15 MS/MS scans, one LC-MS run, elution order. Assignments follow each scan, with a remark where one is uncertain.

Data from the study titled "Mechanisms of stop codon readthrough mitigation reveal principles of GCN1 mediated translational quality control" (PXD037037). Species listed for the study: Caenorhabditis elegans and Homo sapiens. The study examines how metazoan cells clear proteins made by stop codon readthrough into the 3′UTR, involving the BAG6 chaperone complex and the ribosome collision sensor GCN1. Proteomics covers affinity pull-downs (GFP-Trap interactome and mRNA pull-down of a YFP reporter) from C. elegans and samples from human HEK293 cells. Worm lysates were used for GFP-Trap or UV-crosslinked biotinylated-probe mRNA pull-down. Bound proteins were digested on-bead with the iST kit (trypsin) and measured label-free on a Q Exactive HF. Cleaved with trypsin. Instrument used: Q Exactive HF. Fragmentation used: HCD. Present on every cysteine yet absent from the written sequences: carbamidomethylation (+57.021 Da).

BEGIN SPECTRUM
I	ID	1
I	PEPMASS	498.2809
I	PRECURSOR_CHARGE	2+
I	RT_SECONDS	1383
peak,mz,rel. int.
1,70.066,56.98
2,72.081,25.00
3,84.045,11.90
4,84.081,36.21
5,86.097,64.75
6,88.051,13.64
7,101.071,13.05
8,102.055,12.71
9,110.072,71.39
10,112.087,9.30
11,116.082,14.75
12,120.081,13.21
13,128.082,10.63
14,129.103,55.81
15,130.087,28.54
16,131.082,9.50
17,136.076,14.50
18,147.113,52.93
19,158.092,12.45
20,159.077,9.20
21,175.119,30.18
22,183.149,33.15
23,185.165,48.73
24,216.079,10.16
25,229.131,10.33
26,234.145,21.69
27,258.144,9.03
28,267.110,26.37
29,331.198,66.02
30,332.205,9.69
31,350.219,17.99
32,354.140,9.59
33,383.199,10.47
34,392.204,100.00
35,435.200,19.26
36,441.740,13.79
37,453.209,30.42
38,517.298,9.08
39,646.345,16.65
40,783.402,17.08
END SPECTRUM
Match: LVHESVPSK
Assignment confidence: 0.99
PTMs: none
Theoretical neutral mass: 994.5447 Da
Explained peaks: 147.11 = y1 +K, 234.15 = y2 +S, 331.20 = y3 +P, 517.30 = y5 +SV, 646.35 = y6 +E, 783.40 = y7 +H, 392.20 = y7²⁺, 441.74 = y8²⁺ +V, 350.22 = b3 +LVH, 129.10 = y1-H2O, 130.09 = y1-NH3, 383.20 = y7-H2O²⁺, 332.21 = b3-H2O, 185.17 = a2, 267.11 = int HE, 354.14 = int HES, 453.21 = int VHES, 70.07 = imm. P, 72.08 = imm. V, 84.05 = imm. E-H2O, 84.08 = imm. K-NH3, 86.10 = imm. L/I, 102.06 = imm. E, 110.07 = imm. H

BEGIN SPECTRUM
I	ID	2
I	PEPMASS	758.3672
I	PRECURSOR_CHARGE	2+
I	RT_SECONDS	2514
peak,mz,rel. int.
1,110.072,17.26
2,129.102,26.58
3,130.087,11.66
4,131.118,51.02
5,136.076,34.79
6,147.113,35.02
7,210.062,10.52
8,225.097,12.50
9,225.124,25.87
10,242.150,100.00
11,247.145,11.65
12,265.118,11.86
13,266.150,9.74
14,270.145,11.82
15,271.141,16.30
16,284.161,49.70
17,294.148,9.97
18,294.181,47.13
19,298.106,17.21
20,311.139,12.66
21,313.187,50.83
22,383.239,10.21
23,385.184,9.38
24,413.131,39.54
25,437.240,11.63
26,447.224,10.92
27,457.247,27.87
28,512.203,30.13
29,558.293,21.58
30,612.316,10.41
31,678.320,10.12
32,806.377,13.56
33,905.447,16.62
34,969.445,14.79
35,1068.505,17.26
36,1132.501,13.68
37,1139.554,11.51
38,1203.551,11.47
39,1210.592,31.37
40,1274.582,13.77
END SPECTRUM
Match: LQAAYYQQQQM[Oxidation]K
Assignment confidence: 0.99
PTMs: oxidation on M11
Theoretical neutral mass: 1514.7188 Da
Explained peaks: 147.11 = y1 +K, 294.15 = y2 +M[Oxidation], 678.32 = y5 +QQQ, 806.38 = y6 +Q, 969.45 = y7 +Y, 1132.50 = y8 +Y, 1203.55 = y9 +A, 1274.58 = y10 +A, 242.15 = b2 +LQ, 313.19 = b3 +A, 129.10 = y1-H2O, 130.09 = y1-NH3, 905.45 = y7-CH4SO, 1068.51 = y8-CH4SO, 1139.55 = y9-CH4SO, 1210.59 = y10-CH4SO, 225.12 = b2-NH3, 271.14 = int QAA, 385.18 = int QQQ, 136.08 = imm. Y

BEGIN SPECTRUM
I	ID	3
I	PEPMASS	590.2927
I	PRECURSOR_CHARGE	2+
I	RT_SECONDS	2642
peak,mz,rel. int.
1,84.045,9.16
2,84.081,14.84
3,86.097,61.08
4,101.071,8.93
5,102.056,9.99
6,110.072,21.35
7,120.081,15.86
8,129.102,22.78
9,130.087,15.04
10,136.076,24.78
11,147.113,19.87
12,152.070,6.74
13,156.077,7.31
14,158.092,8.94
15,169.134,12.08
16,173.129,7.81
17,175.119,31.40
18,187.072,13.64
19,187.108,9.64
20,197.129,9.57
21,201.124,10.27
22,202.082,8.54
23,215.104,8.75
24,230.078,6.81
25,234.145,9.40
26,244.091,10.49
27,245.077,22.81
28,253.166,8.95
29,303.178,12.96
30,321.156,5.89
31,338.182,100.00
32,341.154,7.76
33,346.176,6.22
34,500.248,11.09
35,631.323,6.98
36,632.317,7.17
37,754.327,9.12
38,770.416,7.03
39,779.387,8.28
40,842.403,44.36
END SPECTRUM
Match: LRDDLNDYR
Assignment confidence: 0.90
PTMs: none
Theoretical neutral mass: 1178.5680 Da
Explained peaks: 175.12 = y1 +R, 338.18 = y2 +Y, 500.25 = b4, 842.40 = b7 +LND, 158.09 = y1-NH3, 321.16 = y2-NH3, 253.17 = b2-NH3, 202.08 = int ND-CO, 230.08 = int ND, 86.10 = imm. L/I, 136.08 = imm. Y

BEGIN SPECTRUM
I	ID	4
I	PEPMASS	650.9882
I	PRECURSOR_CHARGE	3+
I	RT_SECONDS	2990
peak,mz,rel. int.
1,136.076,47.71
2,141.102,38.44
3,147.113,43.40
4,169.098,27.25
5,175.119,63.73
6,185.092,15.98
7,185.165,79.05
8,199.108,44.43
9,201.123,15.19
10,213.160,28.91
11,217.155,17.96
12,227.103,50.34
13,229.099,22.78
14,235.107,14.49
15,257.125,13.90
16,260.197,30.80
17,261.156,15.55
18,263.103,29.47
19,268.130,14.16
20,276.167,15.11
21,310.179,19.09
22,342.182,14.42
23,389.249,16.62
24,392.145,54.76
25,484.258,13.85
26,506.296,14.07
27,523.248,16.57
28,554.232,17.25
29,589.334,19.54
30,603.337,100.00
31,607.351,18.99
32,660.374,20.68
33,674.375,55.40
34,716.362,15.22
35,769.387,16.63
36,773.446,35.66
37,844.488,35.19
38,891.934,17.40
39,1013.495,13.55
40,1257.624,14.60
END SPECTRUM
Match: APSTYYGETHAVAPPPHR
Assignment confidence: 0.90
PTMs: none
Theoretical neutral mass: 1949.9384 Da
Explained peaks: 175.12 = y1 +R, 603.34 = y5, 674.38 = y6 +A, 773.45 = y7 +V, 844.49 = y8 +A, 716.36 = y13²⁺, 891.93 = y16²⁺ +STY, 169.10 = b2 +AP, 141.10 = a2, 136.08 = imm. Y

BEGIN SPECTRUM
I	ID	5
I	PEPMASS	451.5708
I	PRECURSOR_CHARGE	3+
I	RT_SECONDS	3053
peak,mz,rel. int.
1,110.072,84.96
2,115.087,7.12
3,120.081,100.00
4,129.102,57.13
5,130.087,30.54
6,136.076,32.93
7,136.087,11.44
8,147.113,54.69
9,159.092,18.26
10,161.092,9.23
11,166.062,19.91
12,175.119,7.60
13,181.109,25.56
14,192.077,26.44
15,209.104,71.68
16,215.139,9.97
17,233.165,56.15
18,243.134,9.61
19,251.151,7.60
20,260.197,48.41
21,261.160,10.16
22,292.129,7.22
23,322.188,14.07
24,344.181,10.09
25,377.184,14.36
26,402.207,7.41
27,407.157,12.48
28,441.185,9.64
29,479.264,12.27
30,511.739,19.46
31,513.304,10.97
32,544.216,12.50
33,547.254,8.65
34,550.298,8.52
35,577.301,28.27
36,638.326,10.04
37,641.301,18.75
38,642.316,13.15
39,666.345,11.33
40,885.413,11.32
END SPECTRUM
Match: AHLEVHYQDLK
Assignment confidence: 0.99
PTMs: none
Theoretical neutral mass: 1351.6884 Da
Explained peaks: 147.11 = y1 +K, 260.20 = y2 +L, 666.35 = y5 +YQD, 402.21 = y6²⁺ +H, 209.10 = b2 +AH, 322.19 = b3 +L, 550.30 = b5 +EV, 344.18 = b6²⁺ +H, 547.25 = b9²⁺ +YQD, 129.10 = y1-H2O, 130.09 = y1-NH3, 181.11 = a2, 215.14 = int LE-CO, 243.13 = int LE, 251.15 = int HL, 292.13 = int YQ, 407.16 = int YQD, 479.26 = int HLEV, 544.22 = int HYQD, 110.07 = imm. H, 136.08 = imm. Y

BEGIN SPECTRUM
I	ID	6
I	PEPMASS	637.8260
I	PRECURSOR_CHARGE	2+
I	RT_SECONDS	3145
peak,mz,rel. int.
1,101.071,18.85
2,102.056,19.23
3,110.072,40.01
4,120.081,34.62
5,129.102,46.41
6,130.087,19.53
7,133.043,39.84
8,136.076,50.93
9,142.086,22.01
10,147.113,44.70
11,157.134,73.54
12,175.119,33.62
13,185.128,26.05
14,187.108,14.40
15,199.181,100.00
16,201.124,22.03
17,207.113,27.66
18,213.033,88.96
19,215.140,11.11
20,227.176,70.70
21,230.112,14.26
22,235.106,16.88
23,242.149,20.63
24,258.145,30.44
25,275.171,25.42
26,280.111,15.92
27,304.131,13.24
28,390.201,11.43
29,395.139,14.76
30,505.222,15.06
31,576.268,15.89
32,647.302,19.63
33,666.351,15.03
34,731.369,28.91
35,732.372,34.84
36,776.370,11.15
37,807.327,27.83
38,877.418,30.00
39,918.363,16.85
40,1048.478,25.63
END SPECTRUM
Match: IIIQCAADDQK
Assignment confidence: 0.99
PTMs: only the fixed ones
Theoretical neutral mass: 1273.6336 Da
Explained peaks: 147.11 = y1 +K, 275.17 = y2 +Q, 390.20 = y3 +D, 505.22 = y4 +D, 576.27 = y5 +A, 647.30 = y6 +A, 807.33 = y7 +C, 1048.48 = y9 +IQ, 227.18 = b2 +II, 129.10 = y1-H2O, 130.09 = y1-NH3, 258.15 = y2-NH3, 918.36 = y8-NH3, 199.18 = a2, 101.07 = imm. Q, 133.04 = imm. C(cam)

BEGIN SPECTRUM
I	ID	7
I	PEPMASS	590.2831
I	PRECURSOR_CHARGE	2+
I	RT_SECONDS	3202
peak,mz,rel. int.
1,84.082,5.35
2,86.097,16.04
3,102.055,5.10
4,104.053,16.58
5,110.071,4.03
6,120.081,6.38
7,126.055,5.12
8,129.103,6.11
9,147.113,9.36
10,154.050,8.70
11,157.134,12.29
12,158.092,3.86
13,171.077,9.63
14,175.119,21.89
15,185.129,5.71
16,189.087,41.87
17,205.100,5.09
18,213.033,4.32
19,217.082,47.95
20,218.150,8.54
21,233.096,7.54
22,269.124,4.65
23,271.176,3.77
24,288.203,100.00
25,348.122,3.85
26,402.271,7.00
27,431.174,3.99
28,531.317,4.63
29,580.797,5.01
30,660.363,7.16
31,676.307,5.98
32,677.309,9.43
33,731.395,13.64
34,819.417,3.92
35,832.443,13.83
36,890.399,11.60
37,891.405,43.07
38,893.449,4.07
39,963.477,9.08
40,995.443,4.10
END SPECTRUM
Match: SEMTAEELAAK
Assignment confidence: 0.99
PTMs: none
Theoretical neutral mass: 1178.5489 Da
Explained peaks: 147.11 = y1 +K, 218.15 = y2 +A, 402.27 = y4 +LA, 531.32 = y5 +E, 660.36 = y6 +E, 731.40 = y7 +A, 832.44 = y8 +T, 963.48 = y9 +M, 217.08 = b2 +SE, 348.12 = b3 +M, 129.10 = y1-H2O, 271.18 = y3-H2O, 189.09 = a2, 431.17 = int TAEE, 84.08 = imm. K-NH3, 86.10 = imm. L/I, 102.06 = imm. E, 104.05 = imm. M

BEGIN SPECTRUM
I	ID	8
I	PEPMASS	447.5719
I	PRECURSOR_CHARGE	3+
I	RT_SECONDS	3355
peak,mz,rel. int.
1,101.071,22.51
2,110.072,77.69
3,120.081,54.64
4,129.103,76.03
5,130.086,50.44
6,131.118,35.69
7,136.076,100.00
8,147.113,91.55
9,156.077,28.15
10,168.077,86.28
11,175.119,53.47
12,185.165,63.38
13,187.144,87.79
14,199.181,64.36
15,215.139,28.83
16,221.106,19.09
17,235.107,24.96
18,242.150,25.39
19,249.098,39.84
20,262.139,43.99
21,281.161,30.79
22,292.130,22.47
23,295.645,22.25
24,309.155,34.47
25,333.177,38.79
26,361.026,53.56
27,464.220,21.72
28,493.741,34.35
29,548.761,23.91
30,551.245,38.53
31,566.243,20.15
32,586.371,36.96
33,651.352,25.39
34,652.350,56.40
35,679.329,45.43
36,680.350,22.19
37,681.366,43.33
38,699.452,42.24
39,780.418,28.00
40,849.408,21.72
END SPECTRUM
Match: LLQHANISMADK
Assignment confidence: 0.99
PTMs: none
Theoretical neutral mass: 1339.6918 Da
Explained peaks: 147.11 = y1 +K, 262.14 = y2 +D, 333.18 = y3 +A, 464.22 = y4 +M, 551.25 = y5 +S, 849.41 = y8 +ANI, 493.74 = y9²⁺ +H, 129.10 = y1-H2O, 130.09 = y1-NH3, 548.76 = y10-H2O²⁺, 199.18 = a2, 101.07 = imm. Q, 110.07 = imm. H

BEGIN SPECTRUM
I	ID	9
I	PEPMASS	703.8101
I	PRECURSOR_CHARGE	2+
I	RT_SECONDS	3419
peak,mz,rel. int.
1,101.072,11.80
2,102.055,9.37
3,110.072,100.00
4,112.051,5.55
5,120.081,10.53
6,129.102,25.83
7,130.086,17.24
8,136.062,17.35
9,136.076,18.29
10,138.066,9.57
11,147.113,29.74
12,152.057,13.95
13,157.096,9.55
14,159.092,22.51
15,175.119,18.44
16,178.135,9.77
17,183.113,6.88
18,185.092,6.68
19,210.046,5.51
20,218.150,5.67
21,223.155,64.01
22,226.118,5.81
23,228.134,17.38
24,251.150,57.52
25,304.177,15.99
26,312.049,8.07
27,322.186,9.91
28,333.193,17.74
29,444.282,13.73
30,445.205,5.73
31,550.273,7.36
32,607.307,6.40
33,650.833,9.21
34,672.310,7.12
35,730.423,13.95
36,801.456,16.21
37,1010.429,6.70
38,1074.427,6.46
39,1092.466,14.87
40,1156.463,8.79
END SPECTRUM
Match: HLAMEM[Oxidation]SEEWK
Assignment confidence: 0.45
Competing matches: HLAM[Oxidation]EMSEEWK, 0.45
The site of the modification is ambiguous.
Explained peaks (top candidate): 147.11 = y1 +K, 333.19 = y2 +W, 1156.46 = y9, 251.15 = b2 +HL, 322.19 = b3 +A, 1074.43 = b9, 129.10 = y1-H2O, 130.09 = y1-NH3, 445.21 = y3-NH3, 1092.47 = y9-CH4SO, 304.18 = b3-H2O, 1010.43 = b9-CH4SO, 223.16 = a2, 102.06 = imm. E, 110.07 = imm. H, 159.09 = imm. W

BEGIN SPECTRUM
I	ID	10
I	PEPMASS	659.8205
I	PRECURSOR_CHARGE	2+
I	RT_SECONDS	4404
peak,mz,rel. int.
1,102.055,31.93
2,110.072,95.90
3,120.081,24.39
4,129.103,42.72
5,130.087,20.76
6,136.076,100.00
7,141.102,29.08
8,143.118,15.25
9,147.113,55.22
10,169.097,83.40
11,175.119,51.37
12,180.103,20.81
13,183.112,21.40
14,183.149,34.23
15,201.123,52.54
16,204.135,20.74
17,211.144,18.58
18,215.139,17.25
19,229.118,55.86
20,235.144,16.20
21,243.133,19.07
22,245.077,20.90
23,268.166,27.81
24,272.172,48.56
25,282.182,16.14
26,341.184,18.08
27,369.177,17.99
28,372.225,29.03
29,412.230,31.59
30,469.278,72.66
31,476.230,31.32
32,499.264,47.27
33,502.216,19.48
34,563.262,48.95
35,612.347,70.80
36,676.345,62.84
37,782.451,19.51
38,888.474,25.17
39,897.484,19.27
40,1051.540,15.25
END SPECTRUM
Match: LDEDGIISPGM[Oxidation]R
Assignment confidence: 0.90
PTMs: oxidation on M11
Theoretical neutral mass: 1317.6235 Da
Explained peaks: 175.12 = y1 +R, 476.23 = y4 +PGM[Oxidation], 563.26 = y5 +S, 676.35 = y6 +I, 229.12 = b2 +LD, 412.23 = y4-CH4SO, 499.26 = y5-CH4SO, 612.35 = y6-CH4SO, 782.45 = y8-CH4SO, 897.48 = y9-CH4SO, 201.12 = a2, 102.06 = imm. E

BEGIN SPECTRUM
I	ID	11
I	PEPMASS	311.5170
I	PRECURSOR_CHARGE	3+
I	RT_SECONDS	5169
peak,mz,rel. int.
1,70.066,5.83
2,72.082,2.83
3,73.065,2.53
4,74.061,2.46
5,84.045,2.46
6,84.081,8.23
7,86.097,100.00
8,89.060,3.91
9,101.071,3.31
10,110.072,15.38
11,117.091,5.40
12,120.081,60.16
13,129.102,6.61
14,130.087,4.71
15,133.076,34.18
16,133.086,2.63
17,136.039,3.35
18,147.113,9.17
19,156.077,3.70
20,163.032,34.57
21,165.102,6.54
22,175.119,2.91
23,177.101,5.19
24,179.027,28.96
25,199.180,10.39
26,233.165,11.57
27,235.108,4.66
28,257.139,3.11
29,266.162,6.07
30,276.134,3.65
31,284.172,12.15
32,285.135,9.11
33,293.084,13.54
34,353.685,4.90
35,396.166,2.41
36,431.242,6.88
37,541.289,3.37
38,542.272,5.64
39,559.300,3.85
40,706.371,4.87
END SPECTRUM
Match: LLFQFHK
Assignment confidence: 0.99
PTMs: none
Theoretical neutral mass: 931.5280 Da
Explained peaks: 147.11 = y1 +K, 74.06 = y1²⁺, 284.17 = y2 +H, 431.24 = y3 +F, 559.30 = y4 +Q, 706.37 = y5 +F, 353.69 = y5²⁺, 129.10 = y1-H2O, 130.09 = y1-NH3, 266.16 = y2-H2O, 541.29 = y4-H2O, 542.27 = y4-NH3, 199.18 = a2, 257.14 = int FH-CO, 276.13 = int FQ, 285.14 = int FH, 84.05 = imm. Q-NH3, 84.08 = imm. K-NH3, 86.10 = imm. L/I, 101.07 = imm. Q, 110.07 = imm. H, 120.08 = imm. F

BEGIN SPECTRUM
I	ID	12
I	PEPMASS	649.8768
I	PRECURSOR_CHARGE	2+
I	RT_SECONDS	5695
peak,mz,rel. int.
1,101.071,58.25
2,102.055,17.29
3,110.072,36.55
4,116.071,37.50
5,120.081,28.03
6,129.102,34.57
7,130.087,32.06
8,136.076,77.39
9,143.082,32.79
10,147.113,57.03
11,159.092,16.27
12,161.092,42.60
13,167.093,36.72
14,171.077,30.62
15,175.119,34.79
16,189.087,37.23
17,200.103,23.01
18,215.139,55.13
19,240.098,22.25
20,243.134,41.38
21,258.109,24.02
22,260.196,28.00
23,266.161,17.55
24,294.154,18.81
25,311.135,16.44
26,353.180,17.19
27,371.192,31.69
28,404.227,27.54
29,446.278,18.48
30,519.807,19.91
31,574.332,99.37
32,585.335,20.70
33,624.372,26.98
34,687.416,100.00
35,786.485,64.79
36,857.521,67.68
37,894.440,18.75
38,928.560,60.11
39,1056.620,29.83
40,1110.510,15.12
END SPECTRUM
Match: LEQAAVLGIGTAR
Assignment confidence: 0.99
PTMs: none
Theoretical neutral mass: 1297.7354 Da
Explained peaks: 175.12 = y1 +R, 404.23 = y4 +GTA, 574.33 = y6 +GI, 687.42 = y7 +L, 786.49 = y8 +V, 857.52 = y9 +A, 928.56 = y10 +A, 1056.62 = y11 +Q, 243.13 = b2 +LE, 371.19 = b3 +Q, 519.81 = y11-H2O²⁺, 353.18 = b3-H2O, 215.14 = a2, 143.08 = int AA, 200.10 = int QA, 240.10 = int EQ-H2O, 258.11 = int EQ, 101.07 = imm. Q, 102.06 = imm. E

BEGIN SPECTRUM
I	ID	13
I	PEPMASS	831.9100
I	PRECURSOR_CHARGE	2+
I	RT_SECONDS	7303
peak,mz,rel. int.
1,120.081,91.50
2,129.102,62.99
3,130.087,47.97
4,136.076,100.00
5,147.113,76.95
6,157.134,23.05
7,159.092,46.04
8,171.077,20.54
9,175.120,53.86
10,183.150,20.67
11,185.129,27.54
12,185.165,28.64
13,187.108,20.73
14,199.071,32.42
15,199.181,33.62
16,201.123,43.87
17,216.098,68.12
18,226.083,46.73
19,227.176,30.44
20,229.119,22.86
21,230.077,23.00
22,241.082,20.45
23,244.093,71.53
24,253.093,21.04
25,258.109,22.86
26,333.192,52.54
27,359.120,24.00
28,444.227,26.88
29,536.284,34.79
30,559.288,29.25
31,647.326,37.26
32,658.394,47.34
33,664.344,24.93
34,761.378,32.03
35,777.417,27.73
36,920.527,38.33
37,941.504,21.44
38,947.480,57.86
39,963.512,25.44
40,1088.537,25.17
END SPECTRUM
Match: LAQEEEWLQNFQK
Assignment confidence: 0.99
PTMs: none
Theoretical neutral mass: 1661.8049 Da
Explained peaks: 147.11 = y1 +K, 536.28 = y4 +NFQ, 664.34 = y5 +Q, 963.51 = y7 +WL, 185.13 = b2 +LA, 129.10 = y1-H2O, 130.09 = y1-NH3, 157.13 = a2, 120.08 = imm. F, 159.09 = imm. W

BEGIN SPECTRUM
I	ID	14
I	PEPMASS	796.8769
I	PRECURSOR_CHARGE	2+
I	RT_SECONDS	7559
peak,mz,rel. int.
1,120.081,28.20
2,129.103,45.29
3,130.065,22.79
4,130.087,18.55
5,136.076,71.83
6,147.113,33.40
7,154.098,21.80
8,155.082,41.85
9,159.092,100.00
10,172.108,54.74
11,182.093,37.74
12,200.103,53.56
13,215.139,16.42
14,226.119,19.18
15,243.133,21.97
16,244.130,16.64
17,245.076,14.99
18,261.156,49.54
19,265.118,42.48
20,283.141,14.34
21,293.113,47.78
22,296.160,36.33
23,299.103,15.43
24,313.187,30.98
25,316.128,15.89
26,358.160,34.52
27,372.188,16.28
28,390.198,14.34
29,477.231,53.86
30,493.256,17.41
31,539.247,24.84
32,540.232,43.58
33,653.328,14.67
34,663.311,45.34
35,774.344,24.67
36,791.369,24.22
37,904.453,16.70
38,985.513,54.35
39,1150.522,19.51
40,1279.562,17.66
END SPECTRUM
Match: QALEDMIQWSENK with an M+1 precursor
Assignment confidence: 0.90
PTMs: none
Theoretical neutral mass: 1590.7348 Da
Explained peaks: 147.11 = y1 +K, 261.16 = y2 +N, 390.20 = y3 +E, 477.23 = y4 +S, 663.31 = y5 +W, 791.37 = y6 +Q, 904.45 = y7 +I, 1150.52 = y9 +DM, 1279.56 = y10 +E, 200.10 = b2 +QA, 313.19 = b3 +L, 129.10 = y1-H2O, 130.09 = y1-NH3, 244.13 = y2-NH3, 372.19 = y3-H2O, 774.34 = y6-NH3, 182.09 = b2-H2O, 296.16 = b3-NH3, 539.25 = b5-H2O, 540.23 = b5-NH3, 172.11 = a2, 215.14 = int LE-CO, 243.13 = int LE, 245.08 = int ED, 358.16 = int LED, 159.09 = imm. W

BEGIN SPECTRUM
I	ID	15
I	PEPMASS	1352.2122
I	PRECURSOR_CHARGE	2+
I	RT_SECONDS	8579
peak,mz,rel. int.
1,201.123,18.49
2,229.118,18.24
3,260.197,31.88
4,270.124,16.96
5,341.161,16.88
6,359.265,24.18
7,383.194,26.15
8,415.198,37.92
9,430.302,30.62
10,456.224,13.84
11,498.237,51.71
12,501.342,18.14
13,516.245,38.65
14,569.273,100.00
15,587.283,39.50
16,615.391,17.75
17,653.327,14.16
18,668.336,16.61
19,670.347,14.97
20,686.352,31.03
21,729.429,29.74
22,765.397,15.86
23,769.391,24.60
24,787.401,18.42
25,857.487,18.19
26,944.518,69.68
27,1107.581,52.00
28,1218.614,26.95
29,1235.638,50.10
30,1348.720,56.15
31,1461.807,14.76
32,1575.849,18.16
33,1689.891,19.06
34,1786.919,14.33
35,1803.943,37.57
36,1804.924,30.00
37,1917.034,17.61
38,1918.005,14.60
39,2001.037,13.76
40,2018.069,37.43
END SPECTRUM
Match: DLWTAVTLNNNIIQYSQNNAAVLK
Assignment confidence: 0.99
PTMs: none
Theoretical neutral mass: 2702.4028 Da
Explained peaks: 260.20 = y2 +LK, 359.27 = y3 +V, 430.30 = y4 +A, 501.34 = y5 +A, 729.43 = y7 +NN, 857.49 = y8 +Q, 944.52 = y9 +S, 1107.58 = y10 +Y, 1235.64 = y11 +Q, 1348.72 = y12 +I, 1461.81 = y13 +I, 1575.85 = y14 +N, 1689.89 = y15 +N, 1803.94 = y16 +N, 1917.03 = y17 +L, 2018.07 = y18 +T, 229.12 = b2 +DL, 415.20 = b3 +W, 516.25 = b4 +T, 587.28 = b5 +A, 686.35 = b6 +V, 787.40 = b7 +T, 1218.61 = y11-NH3, 1786.92 = y16-NH3, 2001.04 = y18-NH3, 498.24 = b4-H2O, 569.27 = b5-H2O, 668.34 = b6-H2O, 769.39 = b7-H2O, 201.12 = a2